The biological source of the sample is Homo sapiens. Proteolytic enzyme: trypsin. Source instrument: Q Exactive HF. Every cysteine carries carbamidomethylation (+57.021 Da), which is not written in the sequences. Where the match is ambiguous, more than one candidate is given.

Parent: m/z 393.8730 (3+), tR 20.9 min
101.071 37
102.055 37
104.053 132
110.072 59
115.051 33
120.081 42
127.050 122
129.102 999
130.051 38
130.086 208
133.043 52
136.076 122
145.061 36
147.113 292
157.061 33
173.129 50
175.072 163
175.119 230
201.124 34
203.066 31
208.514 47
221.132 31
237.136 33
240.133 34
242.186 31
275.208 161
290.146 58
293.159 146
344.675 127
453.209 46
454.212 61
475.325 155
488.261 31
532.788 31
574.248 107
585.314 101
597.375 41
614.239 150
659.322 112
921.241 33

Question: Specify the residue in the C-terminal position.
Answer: K, lysine.

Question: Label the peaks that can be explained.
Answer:
- 102.055: immonium E
- 104.053: immonium M
- 129.102: y1-H2O
- 130.086: y1-NH3
- 147.113: y1
- 175.072: a2
- 203.066: b2
- 275.208: y2
- 453.209: b8(2+)
- 475.325: y4
- 532.788: y9(2+)
- 574.248: b5

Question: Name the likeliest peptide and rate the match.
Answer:
  DSEKNMSIKK - high, 99%

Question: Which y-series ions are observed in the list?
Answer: y1, y2, y4 and y9.

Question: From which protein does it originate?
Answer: 26S proteasome regulatory subunit 8 (PSMC5, P62195), residues 394 to 403.